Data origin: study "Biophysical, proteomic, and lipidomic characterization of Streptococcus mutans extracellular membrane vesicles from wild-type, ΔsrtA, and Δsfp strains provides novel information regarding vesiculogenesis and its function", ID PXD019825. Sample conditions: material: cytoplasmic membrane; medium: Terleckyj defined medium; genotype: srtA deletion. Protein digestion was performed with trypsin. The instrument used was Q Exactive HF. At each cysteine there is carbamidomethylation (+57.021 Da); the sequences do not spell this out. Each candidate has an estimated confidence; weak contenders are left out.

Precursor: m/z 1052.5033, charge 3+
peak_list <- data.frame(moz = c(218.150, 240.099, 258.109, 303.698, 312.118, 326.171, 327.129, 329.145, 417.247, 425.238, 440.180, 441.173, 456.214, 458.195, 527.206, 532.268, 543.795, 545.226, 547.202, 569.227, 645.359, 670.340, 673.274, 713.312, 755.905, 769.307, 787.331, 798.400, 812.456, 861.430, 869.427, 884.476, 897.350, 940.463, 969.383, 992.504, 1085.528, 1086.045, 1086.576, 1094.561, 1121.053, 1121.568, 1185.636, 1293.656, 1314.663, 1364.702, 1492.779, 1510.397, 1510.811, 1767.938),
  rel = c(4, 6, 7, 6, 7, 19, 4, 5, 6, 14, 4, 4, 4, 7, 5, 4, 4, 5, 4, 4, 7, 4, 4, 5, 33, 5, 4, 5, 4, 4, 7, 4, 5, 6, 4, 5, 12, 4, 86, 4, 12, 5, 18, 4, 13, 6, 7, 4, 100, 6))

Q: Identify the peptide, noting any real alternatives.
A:
- EAEQSQNQAGETN[+0.9840]GSIPVEVPKTDLDQAAK - 95%

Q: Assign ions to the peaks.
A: 218.150 -> y2, 417.247 -> y4, 532.268 -> y5, 645.359 -> y6, 861.430 -> y8, 1086.576 -> y10, 543.795 -> y10(2+), 1185.636 -> y11, 1510.811 -> y14, 755.905 -> y14(2+), 812.456 -> y15(2+), 1767.938 -> y17, 884.476 -> y17(2+), 992.504 -> y19(2+), 1085.528 -> y21(2+), 1121.053 -> y22(2+), 458.195 -> b4, 545.226 -> b5, 673.274 -> b6, 787.331 -> b7, 1492.779 -> y14-H2O, 312.118 -> b3-H2O, 440.180 -> b4-H2O, 527.206 -> b5-H2O, 769.307 -> b7-H2O, 969.383 -> b9-NH3, 240.099 -> internal EQ-H2O, 258.109 -> internal EQ, 326.171 -> internal PVE, 329.145 -> internal AEQ, 425.238 -> internal PVEV, 670.340 -> internal PKTDLD

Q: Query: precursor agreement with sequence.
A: Since the calculated m/z is 1052.5040, the error works out to -0.7 ppm.

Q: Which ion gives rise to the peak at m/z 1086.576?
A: The m/z 1086.576 peak is y10, meaning the last 10 residues (PKTDLDQAAK), charge 1+.